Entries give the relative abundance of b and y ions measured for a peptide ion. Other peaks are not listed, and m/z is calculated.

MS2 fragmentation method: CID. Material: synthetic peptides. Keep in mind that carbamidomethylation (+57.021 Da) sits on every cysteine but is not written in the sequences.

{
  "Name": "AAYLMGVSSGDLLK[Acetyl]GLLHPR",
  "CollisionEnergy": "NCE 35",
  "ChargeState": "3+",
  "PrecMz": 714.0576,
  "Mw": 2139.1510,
  "mz": [272.172,306.145,409.231,419.229,488.309,522.315,544.851,550.269,602.364,607.291,630.875,635.399,674.391,692.420,706.359,767.441,793.391,795.952,861.472,862.526,880.423,918.014,935.001,975.610,983.527,999.546,1088.694],
  "intensity": [200,700,300,800,200,500,200,1500,300,600,800,200,1200,700,1000,1600,400,10000,7798,1700,300,2700,200,300,100,1300,100],
  "ion": ["y2","b3","y3","b4","y8++","y4","y9++","b5","y10++","b6","y11++","y5","y12++","y6","b7","y14++","b8","y15++","y16++","y7","b9","y17++","b18++","y8","b19++","y18++","y9"]
}

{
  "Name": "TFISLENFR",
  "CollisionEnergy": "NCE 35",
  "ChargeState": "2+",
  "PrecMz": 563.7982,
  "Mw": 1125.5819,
  "mz": [175.119,249.123,322.187,362.207,383.198,436.230,439.740,449.239,513.274,678.357,691.366,765.389,878.473],
  "intensity": [200,3701,100,1801,200,700,700,600,400,1400,200,10000,2600],
  "ion": ["y1","b2","y2","b3","y6++","y3","y7++","b4","y8++","y5","b6","y6","y7"]
}

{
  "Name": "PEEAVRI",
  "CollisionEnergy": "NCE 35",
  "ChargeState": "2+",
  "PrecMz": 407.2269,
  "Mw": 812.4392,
  "mz": [227.103,288.203,341.680,356.145,387.271,427.182,458.309,526.251,587.351,682.352,716.394],
  "intensity": [3799,600,2400,1200,900,400,2200,200,10000,100,2700],
  "ion": ["b2","y2","b6++","b3","y3","b4","y4","b5","y5","b6","y6"]
}

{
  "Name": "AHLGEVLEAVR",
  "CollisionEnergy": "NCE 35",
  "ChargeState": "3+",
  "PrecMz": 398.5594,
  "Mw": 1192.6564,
  "mz": [175.119,237.637,254.629,274.187,294.179,304.164,343.713,345.224,360.706,408.235,425.227,460.745,474.267,508.251,510.280,587.351,607.320,720.404],
  "intensity": [900,800,300,1200,4099,1100,300,4199,7700,100,5298,1200,10000,700,400,1200,5698,1300],
  "ion": ["y1","y4++","b5++","y2","y5++","b6++","y6++","y3","b7++","y7++","b8++","b9++","y4","b5","b10++","y5","b6","b7"]
}

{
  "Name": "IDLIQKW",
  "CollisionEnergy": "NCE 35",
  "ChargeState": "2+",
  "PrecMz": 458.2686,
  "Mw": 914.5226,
  "mz": [205.097,229.118,333.192,342.202,344.213,356.224,401.727,461.251,574.335,583.345,687.419,711.440,802.446],
  "intensity": [4099,4900,1500,5400,1300,700,300,100,5000,1700,10000,3501,2100],
  "ion": ["y1","b2","y2","b3","y5++","b6++","y6++","y3","y4","b5","y5","b6","y6"]
}

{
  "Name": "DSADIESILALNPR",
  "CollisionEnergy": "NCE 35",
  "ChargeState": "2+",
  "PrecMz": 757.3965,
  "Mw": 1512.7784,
  "mz": [272.172,386.215,389.130,499.299,502.214,570.336,631.257,656.367,683.420,699.883,718.289,796.504,831.373,883.536,944.457,1012.579,1015.494,1125.663,1128.578,1240.690,1242.621],
  "intensity": [3201,10000,300,4099,600,6602,800,100,4700,200,400,600,1801,1400,3301,2000,3701,300,10000,200,4800],
  "ion": ["y2","y3","b4","y4","b5","y5","b6","y12++","y6","y13++","b7","y7","b8","y8","b9","y9","b10","y10","b11","y11","b12"]
}

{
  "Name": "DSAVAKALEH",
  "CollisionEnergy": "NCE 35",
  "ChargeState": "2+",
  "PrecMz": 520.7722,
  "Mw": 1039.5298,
  "mz": [156.077,203.066,274.103,285.119,286.656,299.171,334.690,373.172,384.224,398.203,419.743,443.237,444.209,463.259,469.241,572.304,597.336,643.341,668.373,756.425,767.441,838.478,885.468],
  "intensity": [2000,300,2700,700,300,200,400,1700,2700,800,4099,200,1100,5498,2600,200,3401,700,10000,1100,2600,700,3601],
  "ion": ["y1","b2","b3","y2","b6++","y5++","y6++","b4","y7++","y3","y8++","b9++","b5","y9++","y4","b6","y5","b7","y6","b8","y7","y8","b9"]
}

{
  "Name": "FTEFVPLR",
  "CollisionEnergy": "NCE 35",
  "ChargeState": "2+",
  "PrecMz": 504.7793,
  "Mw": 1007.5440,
  "mz": [175.119,242.666,249.123,288.203,316.200,378.166,380.721,385.256,431.245,484.324,525.234,624.303,631.393,760.435,834.440,861.483],
  "intensity": [200,500,4199,100,100,2100,400,9399,3501,4700,1400,3501,5601,10000,300,600],
  "ion": ["y1","y4++","b2","y2","y5++","b3","y6++","y3","y7++","y4","b4","b5","y5","y6","b7","y7"]
}

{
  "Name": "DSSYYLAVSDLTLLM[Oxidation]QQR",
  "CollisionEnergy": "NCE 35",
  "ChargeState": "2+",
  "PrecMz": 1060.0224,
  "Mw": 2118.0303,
  "mz": [303.178,431.236,578.271,610.819,616.225,691.356,729.309,800.346,804.440,833.945,899.415,905.487,915.477,958.993,986.447,1002.509,1018.571,1101.474,1133.598,1214.558,1220.630,1315.605,1319.699,1390.736,1428.689,1503.820,1541.773,1666.883,1688.809,1816.867,1944.926],
  "intensity": [200,2000,5898,200,300,7598,700,1700,4600,300,3101,4700,300,200,1300,200,1801,500,2700,2200,10000,2100,3201,2400,1899,900,2700,300,1400,500,700],
  "ion": ["y2","y3","y4","y10++","b5","y5","b6","b7","y6","y14++","b8","y7","y15++","y16++","b9","y17++","y8","b10","y9","b11","y10","b12","y11","y12","b13","y13","b14","y14","b15","b16","b17"]
}